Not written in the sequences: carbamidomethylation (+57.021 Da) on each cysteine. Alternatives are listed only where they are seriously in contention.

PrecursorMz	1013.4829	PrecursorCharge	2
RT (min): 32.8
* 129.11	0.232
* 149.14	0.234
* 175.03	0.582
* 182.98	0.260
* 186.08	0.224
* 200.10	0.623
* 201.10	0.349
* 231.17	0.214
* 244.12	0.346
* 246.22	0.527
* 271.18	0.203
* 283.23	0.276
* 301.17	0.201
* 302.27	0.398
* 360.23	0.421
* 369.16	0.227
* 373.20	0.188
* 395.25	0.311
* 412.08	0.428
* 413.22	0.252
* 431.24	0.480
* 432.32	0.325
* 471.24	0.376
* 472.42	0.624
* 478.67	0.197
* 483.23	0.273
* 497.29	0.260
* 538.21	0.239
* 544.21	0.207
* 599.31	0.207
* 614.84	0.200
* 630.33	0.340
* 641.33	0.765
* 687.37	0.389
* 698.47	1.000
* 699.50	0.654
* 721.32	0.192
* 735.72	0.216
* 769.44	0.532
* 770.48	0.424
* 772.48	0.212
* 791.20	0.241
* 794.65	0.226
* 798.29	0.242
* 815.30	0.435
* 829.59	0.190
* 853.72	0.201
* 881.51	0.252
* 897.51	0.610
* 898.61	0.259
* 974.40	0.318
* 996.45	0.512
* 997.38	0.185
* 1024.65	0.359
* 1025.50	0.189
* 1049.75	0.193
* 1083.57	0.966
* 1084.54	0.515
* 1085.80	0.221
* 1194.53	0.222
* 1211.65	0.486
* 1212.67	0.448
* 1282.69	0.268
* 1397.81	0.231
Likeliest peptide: AQTEAENAQADQAGPLANAR, 0.99
Elemental formula: C81H132N28O33
Precursor error: +0.0 ppm
Matched intensity: 51%
Backbone bonds with an ion: 15 of 19
Species: Mycolicibacterium smegmatis
Precursor neutral mass: 2024.951 Da
Order not fixed by the main ion series: A1-Q2, E4-E6, A10-D11
Peak labels: y7 at 698.47 | y11 at 1083.57 | y6 at 641.33 | b2 at 200.10 | y9 at 897.51 | y1 at 175.03 | y8 at 769.44 | y2 at 246.22 | y11 13C at 1084.54 | b10-H2O at 996.45 | y12 at 1211.65 | y4 at 431.24 | y12 13C at 1212.67 | b8 at 815.30 | y3 at 360.23 | b6 at 630.33 | b3-H2O at 283.23 | b5-H2O at 483.23 | y13 at 1282.69 | b2-NH3 at 182.98 | y9 13C at 898.61 | b8-NH3 at 798.29 | y12-NH3 at 1194.53 | y5 at 544.21 | b3 at 301.17

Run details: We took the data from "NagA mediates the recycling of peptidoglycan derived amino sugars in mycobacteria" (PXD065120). In terms of species, the sample is from Mycolicibacterium smegmatis. Experimental condition: material: whole cells; medium: Middlebrook 7H9; time: mid-exponential phase (OD600 0.8); genotype: nagA deletion mutant. The digestion used trypsin. Measured on Orbitrap Fusion. Low-resolution MS/MS; allow 0.5 m/z on fragment masses.